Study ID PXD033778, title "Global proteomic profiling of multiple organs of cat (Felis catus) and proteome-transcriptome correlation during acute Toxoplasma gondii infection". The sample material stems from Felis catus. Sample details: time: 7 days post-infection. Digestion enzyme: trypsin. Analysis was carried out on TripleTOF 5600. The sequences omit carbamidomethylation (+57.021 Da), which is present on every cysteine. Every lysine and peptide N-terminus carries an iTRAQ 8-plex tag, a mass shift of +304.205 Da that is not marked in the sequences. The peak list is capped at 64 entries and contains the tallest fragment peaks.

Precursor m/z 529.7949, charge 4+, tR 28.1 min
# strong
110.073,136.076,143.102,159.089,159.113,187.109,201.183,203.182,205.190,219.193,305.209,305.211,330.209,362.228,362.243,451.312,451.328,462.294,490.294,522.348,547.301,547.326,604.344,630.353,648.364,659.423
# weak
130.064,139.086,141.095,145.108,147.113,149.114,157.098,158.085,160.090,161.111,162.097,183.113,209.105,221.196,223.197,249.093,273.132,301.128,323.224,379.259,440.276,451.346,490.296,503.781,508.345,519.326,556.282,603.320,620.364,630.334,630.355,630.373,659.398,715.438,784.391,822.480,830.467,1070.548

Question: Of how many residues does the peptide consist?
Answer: The peptide is 14 residues long.

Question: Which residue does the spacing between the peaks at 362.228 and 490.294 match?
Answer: The peaks are 128.066 apart, matching glutamine (Q) with residue mass 128.059.

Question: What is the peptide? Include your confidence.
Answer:
1. GQGTLSVVTM[Oxidation]YHAK, probability 99%

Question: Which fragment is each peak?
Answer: 110.07 imm. H | 136.08 imm. Y | 305.21 intact tag | 330.21 y3^2+ | 362.23 b1 | 451.31 y1 | 462.29 a2 | 490.29 b2 | 519.33 a3 | 522.35 y2 | 620.36 a4 | 630.35 b4-18 | 648.36 b4 | 659.42 y3 | 822.48 y4 | 830.47 b6-18 | 1070.55 y6